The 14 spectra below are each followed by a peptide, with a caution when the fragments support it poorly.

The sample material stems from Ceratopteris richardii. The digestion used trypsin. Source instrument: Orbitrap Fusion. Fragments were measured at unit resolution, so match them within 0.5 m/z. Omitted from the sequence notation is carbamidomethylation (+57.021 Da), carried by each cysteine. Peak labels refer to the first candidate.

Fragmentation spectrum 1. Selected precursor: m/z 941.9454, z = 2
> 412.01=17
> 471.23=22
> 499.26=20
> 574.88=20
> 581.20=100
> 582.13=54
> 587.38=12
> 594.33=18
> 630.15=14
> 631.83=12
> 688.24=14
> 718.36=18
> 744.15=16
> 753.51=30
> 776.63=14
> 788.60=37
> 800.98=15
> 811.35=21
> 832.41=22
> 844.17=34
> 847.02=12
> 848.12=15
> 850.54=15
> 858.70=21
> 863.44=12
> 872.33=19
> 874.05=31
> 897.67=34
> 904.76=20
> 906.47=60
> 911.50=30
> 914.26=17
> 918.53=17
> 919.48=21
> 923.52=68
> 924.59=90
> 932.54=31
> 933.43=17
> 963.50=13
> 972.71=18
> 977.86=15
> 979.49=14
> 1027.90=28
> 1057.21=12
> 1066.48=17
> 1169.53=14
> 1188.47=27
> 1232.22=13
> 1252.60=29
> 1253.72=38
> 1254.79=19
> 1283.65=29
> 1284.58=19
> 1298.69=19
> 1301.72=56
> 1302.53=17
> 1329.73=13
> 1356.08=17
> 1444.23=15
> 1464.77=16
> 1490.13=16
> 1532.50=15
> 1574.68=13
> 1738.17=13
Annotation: y4 581.20, y8 1066.48, y10 1252.60, b5 630.15, b10 1188.47, b11 1301.72, b12 1464.77, y7-NH3 918.53, b3-H2O 412.01, b4-H2O 499.26, b11-H2O 1283.65, prec-H2O(2+) 932.54, b11 isotope 1302.53
Candidate: EWNSIDAMQLIYENR selected as M+1, 35%; else anything else, 65%
Precursor neutral mass: 1881.876 Da (M+1 peak)

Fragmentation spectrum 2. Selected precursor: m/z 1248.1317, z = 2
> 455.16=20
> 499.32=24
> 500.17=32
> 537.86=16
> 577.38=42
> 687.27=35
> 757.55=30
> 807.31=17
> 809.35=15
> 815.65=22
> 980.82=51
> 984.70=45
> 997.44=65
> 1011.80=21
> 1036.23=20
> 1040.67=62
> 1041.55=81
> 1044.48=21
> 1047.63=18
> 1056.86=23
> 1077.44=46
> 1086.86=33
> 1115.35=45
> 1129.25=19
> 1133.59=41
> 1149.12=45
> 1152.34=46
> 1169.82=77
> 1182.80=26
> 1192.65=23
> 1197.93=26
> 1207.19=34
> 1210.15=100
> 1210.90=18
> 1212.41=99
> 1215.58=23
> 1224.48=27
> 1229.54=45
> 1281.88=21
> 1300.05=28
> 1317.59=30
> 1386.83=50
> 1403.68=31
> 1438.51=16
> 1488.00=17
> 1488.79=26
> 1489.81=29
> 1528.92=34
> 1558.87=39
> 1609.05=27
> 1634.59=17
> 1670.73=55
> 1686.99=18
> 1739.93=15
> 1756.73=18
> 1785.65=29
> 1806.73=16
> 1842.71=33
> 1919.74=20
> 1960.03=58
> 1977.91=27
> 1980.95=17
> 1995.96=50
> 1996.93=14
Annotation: y5 499.32, y10 984.70, y12 1212.41, y14 1386.83, y15 1488.00, y16 1558.87, b19 1995.96, b19-H2O 1977.91, b19 isotope 1996.93
Candidate: TIM(ox)TLSSWATSSVEEVASVGPGIR selected as M+1, 75%; else anything else, 25%
Precursor neutral mass: 2494.249 Da (M+1 peak)

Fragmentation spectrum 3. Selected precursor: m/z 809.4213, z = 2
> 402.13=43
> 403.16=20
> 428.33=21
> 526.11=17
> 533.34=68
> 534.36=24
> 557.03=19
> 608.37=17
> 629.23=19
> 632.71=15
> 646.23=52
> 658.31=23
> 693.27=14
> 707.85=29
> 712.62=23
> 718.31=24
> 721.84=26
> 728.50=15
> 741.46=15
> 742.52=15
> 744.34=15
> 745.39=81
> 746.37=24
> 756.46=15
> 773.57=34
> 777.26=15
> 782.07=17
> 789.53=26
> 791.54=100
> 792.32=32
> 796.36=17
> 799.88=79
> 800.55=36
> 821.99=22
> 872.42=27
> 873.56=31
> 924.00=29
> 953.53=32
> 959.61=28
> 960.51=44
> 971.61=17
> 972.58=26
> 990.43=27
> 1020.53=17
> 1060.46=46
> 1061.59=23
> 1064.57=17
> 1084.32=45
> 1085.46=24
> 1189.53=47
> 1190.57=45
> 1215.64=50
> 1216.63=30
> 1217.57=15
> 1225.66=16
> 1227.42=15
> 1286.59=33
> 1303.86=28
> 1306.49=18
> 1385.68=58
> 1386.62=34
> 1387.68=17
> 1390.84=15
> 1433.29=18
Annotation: y4 402.13, y5 533.34, y6 646.23, y7 745.39, y9 959.61, y10 1060.46, y11 1189.53, b4 428.33, b5 557.03, b6 658.31, b8 872.42, b9 971.61, b10 1084.32, b11 1215.64, b12 1286.59, b13 1385.68, y6-NH3 629.23, prec-H2O(2+) 799.88, y5 isotope 534.36, y7 isotope 746.37, y10 isotope 1061.59, b10 isotope 1085.46, b11 isotope 1216.63, b13 isotope 1386.62
Candidate: GQEIETDVVLMAVGR selected as M+1, 99%
Molecular formula: C68H117N19O24S; Precursor neutral mass: 1616.828 Da (M+1 peak)

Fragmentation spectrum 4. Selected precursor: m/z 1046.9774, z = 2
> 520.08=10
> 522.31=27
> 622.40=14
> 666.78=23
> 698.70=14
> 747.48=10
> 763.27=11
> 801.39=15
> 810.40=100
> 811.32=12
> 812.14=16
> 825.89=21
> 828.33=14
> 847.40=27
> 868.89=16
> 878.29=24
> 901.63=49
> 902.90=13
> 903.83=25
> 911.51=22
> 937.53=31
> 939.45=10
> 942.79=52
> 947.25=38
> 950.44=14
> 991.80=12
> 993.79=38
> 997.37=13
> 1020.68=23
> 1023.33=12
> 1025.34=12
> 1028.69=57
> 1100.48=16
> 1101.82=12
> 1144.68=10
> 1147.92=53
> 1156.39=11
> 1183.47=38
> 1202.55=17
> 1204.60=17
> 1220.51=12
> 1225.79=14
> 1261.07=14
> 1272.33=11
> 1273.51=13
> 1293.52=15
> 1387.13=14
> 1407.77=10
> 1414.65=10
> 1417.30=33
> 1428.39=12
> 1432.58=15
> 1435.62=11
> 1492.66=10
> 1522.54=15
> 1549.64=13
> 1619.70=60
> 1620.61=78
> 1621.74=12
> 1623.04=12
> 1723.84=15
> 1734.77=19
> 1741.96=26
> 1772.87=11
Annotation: y7 937.53, y8 1100.48, y10 1272.33, y11 1435.62, y12 1522.54, y13 1619.70, y13(2+) 810.40, y14 1734.77, y15(2+) 911.51, b9 878.29, b11 1156.39, b16-H2O 1772.87
Candidate: ASISDPSYGDYTYQELQR, 99%
Molecular formula: C91H133N23O34; Precursor neutral mass: 2091.940 Da; Termini: one end was not made by the enzyme

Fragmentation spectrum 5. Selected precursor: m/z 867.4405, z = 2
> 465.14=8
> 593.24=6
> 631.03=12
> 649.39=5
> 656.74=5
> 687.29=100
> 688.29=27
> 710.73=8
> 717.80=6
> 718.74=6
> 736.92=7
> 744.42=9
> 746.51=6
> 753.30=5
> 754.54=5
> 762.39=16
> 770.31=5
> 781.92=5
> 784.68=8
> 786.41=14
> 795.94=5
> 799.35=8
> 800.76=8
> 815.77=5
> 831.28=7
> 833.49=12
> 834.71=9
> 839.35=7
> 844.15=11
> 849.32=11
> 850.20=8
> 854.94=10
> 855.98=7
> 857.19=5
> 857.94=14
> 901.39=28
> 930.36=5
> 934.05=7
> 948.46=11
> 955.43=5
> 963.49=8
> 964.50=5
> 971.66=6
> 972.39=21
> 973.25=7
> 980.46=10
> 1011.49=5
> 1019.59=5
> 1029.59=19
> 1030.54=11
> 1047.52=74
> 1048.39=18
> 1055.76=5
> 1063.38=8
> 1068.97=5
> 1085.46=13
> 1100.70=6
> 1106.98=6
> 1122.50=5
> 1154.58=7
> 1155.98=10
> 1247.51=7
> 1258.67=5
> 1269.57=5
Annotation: y6 687.29, y7 786.41, y8 901.39, y9 972.39, y10 1085.46, y12 1269.57, b4 465.14, b6 649.39, b7 762.39, b8 833.49, b9 948.46, b10 1047.52, b7-H2O 744.42, b9-H2O 930.36, b10-H2O 1029.59, y6 isotope 688.29, y9 isotope 973.25, b10-H2O isotope 1030.54, b10 isotope 1048.39
Candidate: TTYVLALADVPGTHEF, 90%
Molecular formula: C80H120N18O25; Precursor neutral mass: 1732.866 Da; Termini: one end was not made by the enzyme

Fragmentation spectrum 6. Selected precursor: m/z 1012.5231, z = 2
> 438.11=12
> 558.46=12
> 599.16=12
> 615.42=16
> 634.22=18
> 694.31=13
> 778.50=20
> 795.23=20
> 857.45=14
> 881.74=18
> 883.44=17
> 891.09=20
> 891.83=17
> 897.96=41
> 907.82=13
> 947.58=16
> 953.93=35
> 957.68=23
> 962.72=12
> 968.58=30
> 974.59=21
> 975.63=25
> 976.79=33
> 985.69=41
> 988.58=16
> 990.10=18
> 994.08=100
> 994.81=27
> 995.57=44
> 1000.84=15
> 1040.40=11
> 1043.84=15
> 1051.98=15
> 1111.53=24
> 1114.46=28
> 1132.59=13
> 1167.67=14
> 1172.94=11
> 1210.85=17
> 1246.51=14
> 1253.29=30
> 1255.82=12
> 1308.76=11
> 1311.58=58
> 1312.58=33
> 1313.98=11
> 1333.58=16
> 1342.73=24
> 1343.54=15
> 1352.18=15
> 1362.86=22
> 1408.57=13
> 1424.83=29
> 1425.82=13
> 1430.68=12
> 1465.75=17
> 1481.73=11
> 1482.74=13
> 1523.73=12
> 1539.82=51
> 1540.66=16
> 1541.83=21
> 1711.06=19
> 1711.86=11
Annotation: y6 558.46, y7 615.42, y8 778.50, y11 1167.67, y13 1311.58, y14 1424.83, y15 1539.82, y18(2+) 891.09, y19(2+) 947.58, b6 599.16, b10 985.69, b11 1132.59, b13 1408.57, b14 1465.75, b7-H2O 694.31, b11-H2O 1114.46, y13 isotope 1312.58, y14 isotope 1425.82, y15 isotope 1540.66
Candidate: ELAGIDLGSEFIYGLGSGPK selected as M+1, 99%
Molecular formula: C92H143N21O30; Precursor neutral mass: 2023.032 Da (M+1 peak)

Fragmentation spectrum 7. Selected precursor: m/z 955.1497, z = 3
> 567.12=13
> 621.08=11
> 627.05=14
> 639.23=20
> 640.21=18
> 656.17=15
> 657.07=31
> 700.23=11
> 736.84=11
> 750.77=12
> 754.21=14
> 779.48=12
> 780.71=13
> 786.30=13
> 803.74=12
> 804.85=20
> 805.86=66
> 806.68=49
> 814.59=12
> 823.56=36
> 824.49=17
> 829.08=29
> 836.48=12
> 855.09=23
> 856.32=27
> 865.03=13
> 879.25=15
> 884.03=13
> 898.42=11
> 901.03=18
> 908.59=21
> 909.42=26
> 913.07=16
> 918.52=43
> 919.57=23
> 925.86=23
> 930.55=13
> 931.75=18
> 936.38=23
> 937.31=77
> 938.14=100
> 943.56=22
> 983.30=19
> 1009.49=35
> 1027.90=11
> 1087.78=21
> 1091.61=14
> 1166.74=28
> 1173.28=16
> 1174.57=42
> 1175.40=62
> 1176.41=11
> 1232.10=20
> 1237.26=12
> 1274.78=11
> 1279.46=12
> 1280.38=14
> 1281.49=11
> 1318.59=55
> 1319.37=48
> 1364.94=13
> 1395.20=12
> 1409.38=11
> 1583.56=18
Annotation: y11 1279.46, y13(2+) 779.48, y16(2+) 908.59, y21(2+) 1174.57, y23(2+) 1274.78, y24(2+) 1318.59, b17(2+) 898.42, b22(2+) 1175.40, b22-H2O(2+) 1166.74
Candidate: LISSLGQFVTGNSYDPDEVVDIHVEK selected as M+2, 75%; else anything else, 25%
Precursor neutral mass: 2862.427 Da (M+2 peak)

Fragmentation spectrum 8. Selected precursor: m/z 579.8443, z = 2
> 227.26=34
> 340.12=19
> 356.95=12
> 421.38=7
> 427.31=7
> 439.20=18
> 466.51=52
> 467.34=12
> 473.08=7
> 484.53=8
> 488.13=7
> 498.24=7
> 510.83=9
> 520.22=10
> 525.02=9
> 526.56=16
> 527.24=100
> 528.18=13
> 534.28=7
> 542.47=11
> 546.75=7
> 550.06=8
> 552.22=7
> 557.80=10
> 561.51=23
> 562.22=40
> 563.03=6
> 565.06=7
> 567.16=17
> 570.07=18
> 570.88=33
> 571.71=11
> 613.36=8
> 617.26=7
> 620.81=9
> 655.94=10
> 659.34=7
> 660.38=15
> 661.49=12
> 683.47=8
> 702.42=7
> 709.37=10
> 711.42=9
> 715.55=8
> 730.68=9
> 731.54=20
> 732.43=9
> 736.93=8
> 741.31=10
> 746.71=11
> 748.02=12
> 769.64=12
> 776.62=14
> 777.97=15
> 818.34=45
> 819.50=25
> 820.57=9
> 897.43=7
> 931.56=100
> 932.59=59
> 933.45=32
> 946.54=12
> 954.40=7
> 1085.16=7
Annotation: y4 488.13, y6 660.38, y7 731.54, y8 818.34, y9 931.56, y9(2+) 466.51, b2 227.26, b3 340.12, b4 427.31, b5 498.24, b6 613.36, b8 769.64, y7 isotope 732.43, y8 isotope 819.50, y9 isotope 932.59
Candidate: LLISADGVIEK selected as M+1, 99%
Molecular formula: C52H92N12O17; Precursor neutral mass: 1157.674 Da (M+1 peak)

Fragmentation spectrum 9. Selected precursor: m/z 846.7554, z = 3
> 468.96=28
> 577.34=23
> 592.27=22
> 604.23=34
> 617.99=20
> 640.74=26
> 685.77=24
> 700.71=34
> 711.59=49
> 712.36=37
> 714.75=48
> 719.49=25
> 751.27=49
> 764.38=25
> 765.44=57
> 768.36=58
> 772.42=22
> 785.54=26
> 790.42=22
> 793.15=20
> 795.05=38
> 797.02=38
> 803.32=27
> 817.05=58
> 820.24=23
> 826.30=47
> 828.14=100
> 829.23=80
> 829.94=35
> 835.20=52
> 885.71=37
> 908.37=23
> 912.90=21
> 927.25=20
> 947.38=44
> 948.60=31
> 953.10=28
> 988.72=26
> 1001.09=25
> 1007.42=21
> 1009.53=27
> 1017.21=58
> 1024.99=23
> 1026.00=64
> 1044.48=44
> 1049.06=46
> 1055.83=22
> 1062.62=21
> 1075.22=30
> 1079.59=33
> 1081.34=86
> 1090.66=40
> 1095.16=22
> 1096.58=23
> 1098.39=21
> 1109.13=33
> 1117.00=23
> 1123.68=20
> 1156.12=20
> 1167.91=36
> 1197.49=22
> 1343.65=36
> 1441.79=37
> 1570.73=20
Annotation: y7 711.59, y8 768.36, y11 1096.58, y19(2+) 1017.21, y20(2+) 1081.34, b5 604.23, b6 751.27, b12 1441.79, b13 1570.73, b15(2+) 885.71, b20(2+) 1117.00, b21(2+) 1167.91, y14-H2O(2+) 719.49
Candidate: VLYEVFPM(ox)SFLVEQAGGMAFTGK selected as M+1, 85%; else anything else, 15%
Molecular formula: C118H177N25O33S2; Precursor neutral mass: 2537.244 Da (M+1 peak)

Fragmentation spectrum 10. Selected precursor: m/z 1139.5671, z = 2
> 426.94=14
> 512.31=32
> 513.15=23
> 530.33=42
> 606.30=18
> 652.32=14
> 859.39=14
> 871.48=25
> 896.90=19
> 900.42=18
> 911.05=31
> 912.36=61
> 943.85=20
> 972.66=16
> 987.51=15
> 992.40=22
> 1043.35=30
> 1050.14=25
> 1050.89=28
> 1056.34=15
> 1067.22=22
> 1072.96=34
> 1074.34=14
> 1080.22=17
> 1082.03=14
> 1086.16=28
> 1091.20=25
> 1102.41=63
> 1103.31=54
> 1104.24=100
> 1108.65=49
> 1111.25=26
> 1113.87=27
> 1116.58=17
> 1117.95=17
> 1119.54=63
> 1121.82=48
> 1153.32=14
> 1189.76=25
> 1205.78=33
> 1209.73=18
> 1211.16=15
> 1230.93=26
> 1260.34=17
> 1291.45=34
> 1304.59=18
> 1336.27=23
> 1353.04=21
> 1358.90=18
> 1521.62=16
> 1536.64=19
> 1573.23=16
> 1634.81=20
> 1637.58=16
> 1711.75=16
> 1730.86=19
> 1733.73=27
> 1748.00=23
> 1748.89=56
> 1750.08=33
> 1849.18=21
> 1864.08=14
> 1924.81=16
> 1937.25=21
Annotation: y6 530.33, y18 1733.73, b13 1291.45, b17 1748.00, y11-NH3 1056.34, b17-NH3 1730.86, b16 or y17 1634.81
Candidate: STLELVNGVSFGSLDDIPGDGGK selected as M+1, 25%; else anything else, 75%
Precursor neutral mass: 2277.120 Da (M+1 peak)

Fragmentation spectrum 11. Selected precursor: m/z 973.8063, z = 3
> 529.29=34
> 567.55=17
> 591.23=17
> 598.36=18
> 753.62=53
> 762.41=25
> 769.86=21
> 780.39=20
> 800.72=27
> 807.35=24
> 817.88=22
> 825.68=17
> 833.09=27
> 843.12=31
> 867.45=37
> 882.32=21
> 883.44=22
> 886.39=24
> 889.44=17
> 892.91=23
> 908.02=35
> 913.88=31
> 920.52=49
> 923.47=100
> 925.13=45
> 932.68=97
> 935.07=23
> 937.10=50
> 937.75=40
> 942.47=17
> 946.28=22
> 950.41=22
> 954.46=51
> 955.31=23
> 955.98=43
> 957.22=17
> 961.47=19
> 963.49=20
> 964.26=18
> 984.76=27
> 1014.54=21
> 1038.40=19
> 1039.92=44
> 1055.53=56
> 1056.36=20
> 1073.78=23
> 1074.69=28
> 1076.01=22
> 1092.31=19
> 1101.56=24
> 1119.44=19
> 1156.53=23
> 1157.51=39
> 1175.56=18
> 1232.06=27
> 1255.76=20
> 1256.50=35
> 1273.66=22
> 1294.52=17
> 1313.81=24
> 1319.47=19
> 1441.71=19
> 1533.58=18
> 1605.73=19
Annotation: y4 529.29, y7 886.39, y8 1014.54, y9 1101.56, y15(2+) 882.32, y16(2+) 932.68, y18(2+) 1039.92, b10 1055.53, b11 1156.53, b12 1255.76, b20(2+) 1073.78, b15-H2O(2+) 762.41, b10 isotope 1056.36
Candidate: ENLLNSVADVTVNGDYISQIEDPEQR selected as M+1, 80%; else ENLLNSVADVTVN(deam)GDYISQIEDPEQR, 5%
Either deamidation, or the instrument picked a heavier isotope.
Precursor neutral mass: 2918.397 Da (M+1 peak)

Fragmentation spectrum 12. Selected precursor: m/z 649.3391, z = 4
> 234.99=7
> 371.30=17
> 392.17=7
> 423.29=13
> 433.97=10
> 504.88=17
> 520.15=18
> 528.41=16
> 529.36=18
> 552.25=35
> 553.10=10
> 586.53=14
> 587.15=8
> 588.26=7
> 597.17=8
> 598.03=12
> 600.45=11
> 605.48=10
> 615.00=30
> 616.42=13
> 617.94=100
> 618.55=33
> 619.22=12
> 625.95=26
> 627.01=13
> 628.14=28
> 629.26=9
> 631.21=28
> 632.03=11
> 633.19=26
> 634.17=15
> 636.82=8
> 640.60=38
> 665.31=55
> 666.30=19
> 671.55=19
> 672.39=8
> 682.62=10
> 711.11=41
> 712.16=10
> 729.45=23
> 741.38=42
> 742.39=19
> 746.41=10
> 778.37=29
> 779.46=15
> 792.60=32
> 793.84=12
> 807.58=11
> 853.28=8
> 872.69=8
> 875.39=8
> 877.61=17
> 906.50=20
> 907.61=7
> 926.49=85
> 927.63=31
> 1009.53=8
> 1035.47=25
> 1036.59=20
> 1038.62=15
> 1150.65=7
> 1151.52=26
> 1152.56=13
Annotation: y4(2+) 234.99, y8(2+) 433.97, y12(2+) 625.95, y13(2+) 682.62, y14(2+) 711.11, y15(2+) 792.60, y17(2+) 877.61, y18(2+) 926.49, y18(3+) 617.94, b9 1009.53, b10(2+) 587.15, b15(2+) 807.58
Candidate: HFQTN(deam)IPGIYGIGDVIPGPM(ox)LAHK selected as M+2, 70%; else HFQ(deam)TNIPGIYGIGDVIPGPM(ox)LAHK selected as M+2, 20%
Precursor neutral mass: 2593.327 Da (M+2 peak)

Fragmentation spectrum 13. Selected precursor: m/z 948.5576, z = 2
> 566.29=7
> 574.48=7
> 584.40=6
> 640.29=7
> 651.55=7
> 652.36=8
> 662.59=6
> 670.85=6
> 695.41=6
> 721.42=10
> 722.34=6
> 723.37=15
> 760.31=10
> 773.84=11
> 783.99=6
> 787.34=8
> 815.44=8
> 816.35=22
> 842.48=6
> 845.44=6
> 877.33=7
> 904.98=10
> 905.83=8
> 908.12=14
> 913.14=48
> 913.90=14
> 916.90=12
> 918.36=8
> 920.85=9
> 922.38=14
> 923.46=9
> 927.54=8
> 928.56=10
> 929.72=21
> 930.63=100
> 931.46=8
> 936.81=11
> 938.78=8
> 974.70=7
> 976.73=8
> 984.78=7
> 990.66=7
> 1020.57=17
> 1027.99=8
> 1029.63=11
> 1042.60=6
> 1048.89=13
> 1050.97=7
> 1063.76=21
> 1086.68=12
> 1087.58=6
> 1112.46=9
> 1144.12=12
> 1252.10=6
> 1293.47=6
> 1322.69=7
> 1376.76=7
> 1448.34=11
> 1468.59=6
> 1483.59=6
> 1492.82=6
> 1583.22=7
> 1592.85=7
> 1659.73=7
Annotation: y6 574.48, y9 815.44, y10 928.56, y11 1029.63, y12 1086.68, b7 640.29, b15 1322.69, b12-H2O 1063.76, y12 isotope 1087.58
Candidate: GSIVAVIGLGTIGLAAADAAR, 65%; else anything else, 35%
Precursor neutral mass: 1895.101 Da

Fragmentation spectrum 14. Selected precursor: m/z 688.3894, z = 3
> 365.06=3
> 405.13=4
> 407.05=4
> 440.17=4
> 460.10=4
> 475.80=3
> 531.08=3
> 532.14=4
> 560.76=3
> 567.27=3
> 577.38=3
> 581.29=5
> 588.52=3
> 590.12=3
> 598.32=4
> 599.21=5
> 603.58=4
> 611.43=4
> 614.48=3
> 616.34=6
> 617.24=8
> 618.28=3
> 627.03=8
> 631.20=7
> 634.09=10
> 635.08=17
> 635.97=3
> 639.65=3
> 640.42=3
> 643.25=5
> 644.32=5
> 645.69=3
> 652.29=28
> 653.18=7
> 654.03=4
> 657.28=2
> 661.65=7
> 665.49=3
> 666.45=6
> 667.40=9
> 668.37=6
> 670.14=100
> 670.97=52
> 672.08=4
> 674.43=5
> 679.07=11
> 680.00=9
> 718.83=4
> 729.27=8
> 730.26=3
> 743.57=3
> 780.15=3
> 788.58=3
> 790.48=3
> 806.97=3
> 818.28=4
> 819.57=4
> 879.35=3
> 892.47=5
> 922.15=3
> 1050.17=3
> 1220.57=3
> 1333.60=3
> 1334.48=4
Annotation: none made
Candidate: none found
Precursor neutral mass: 2062.146 Da